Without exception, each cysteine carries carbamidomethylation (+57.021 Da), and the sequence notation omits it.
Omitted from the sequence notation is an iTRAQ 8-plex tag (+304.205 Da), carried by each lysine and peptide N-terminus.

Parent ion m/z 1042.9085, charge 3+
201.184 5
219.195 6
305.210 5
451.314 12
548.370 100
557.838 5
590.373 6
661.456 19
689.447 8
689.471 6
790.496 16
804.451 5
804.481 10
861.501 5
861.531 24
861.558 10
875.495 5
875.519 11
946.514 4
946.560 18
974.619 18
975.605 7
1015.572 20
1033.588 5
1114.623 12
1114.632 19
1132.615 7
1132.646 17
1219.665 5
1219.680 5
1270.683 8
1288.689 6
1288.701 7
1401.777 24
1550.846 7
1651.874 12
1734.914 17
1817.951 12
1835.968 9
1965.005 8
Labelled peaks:
305.210	cleaved tag
451.314	y1
548.370	y2
590.373	b3
661.456	y3
689.447	b4
790.496	y4
804.481	b5
861.531	y5
875.519	b6
946.560	b7
974.619	y6
1015.572	b8-18
1033.588	b8
1114.632	b9-18
1132.646	b9
1219.665	y21(2+)
1219.680	b10
1288.701	b11-18
1401.777	b12-18
1550.846	b13
1651.874	b14
1734.914	b15-18
1835.968	b16-18
1965.005	b17-18
First choice: TALVDAASVSSLMTTTEAVIAELPK
Reliability: very high, 99%
Next best: -
Modified residues: only the fixed ones | Formula: C123[13C]14H236N32[15N]2O45S | Theoretical neutral mass: 3125.7355 Da | Intensity explained: 80% | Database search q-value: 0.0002 | Precursor neutral mass: 3125.704 Da | Stretches of unproven order: T1-L3, S11-M13, T15-V19

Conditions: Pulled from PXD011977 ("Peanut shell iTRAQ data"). The sample was prepared from Arachis hypogaea. Experimental condition: run type: fraction series; material: shell; extract: high-pH reversed-phase peptide fraction; itraq channels: mixed treatment conditions. The digesting enzyme was trypsin. MS used: TripleTOF 5600.